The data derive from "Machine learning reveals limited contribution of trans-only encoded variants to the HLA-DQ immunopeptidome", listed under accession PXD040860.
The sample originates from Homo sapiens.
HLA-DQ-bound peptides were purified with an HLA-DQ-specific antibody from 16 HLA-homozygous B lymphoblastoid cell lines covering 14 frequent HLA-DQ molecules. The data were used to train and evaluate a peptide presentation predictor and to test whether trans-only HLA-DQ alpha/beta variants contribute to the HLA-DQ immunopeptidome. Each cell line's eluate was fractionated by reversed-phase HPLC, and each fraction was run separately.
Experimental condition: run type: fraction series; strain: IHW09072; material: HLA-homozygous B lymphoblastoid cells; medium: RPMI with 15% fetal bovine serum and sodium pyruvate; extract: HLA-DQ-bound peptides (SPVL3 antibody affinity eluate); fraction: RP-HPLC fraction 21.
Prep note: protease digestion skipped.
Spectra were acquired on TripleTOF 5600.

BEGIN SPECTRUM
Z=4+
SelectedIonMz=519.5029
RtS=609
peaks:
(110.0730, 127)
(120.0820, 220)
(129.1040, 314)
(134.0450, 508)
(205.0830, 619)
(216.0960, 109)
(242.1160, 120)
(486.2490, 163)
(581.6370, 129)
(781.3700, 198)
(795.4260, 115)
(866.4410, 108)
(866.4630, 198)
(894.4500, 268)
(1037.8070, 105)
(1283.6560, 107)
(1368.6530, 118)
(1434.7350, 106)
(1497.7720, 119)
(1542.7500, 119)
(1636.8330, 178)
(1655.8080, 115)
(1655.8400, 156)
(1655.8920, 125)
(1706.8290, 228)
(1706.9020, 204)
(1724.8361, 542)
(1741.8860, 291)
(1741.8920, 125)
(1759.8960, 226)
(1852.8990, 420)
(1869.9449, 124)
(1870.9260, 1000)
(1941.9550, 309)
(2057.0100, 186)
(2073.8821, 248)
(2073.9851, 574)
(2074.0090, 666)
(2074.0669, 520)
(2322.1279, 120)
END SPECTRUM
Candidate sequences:
1. APGHRDFIKNM(ox)ITGTSQAD (good)
Formula: C87H139N27O30S
Calculated mass: 2073.9902 Da
Matched intensity: 48%
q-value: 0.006
Residues the ladder does not order: A1-F7, K9-M11, I12-T13, G14-T15
Fragment annotation: 110.0730 imm. H, 120.0820 imm. F, 134.0450 y1, 205.0830 y2, 581.6370 b16^3+, 781.3700 b7, 866.4630 a8, 894.4500 b8, 1283.6560 b11, 1497.7720 b13, 1655.8400 b15, 1724.8361 b16-H2O, 1852.8990 b17-H2O, 1870.9260 b17, 1941.9550 b18